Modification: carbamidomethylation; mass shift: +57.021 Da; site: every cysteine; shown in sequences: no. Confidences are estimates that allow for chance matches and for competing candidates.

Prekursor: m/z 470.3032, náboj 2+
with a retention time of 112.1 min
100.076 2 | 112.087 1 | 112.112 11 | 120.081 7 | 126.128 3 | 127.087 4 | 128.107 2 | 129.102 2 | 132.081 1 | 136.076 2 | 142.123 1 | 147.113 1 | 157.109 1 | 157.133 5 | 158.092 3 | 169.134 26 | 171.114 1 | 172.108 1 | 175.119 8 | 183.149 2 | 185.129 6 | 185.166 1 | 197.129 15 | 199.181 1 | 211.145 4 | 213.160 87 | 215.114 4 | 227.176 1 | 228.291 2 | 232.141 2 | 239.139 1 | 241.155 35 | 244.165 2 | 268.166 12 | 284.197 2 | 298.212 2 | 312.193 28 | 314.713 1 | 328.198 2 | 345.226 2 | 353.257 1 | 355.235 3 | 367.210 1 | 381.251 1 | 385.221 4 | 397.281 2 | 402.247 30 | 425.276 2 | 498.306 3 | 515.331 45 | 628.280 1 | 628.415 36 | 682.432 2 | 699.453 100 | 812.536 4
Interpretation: (+26.02)-TLAILGLGR (85%)
Calculated monoisotopic mass: 938.5913 Da
Explained intensity: 80%
Bond coverage: 8 of 8
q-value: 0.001
Marked peaks:
  175.12 y1 +R
  232.14 y2 +G
  345.23 y3 +L
  402.25 y4 +G
  515.33 y5 +L
  628.42 y6 +I
  314.71 y6^2+
  699.45 y7 +A
  812.54 y8 +L
  241.16 b2 +(+26.02)-TL
  312.19 b3 +A
  425.28 b4 +I
  157.11 y1-H2O
  158.09 y1-NH3
  215.11 y2-NH3
  328.20 y3-NH3
  385.22 y4-NH3
  498.31 y5-NH3
  682.43 y7-NH3
  100.08 a1
  213.16 a2
  284.20 a3
  397.28 a4
  157.13 int(LA-CO)
  171.11 int(LG)
  185.13 int(LA)
  199.18 int(IL-CO)
  227.18 int(IL)
  298.21 int(LAI)
  355.24 int(AILG)
  112.09 imm. R-NH3

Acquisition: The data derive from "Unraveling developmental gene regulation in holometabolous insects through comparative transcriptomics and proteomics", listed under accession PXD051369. The sample comes from Bombyx mori. Conditions of this sample: material: whole animal; time: pupa, day 3 post-pupation; stage: pupa. Enzyme: trypsin. The instrument was Orbitrap Exploris 480, and the fragmentation method was HCD.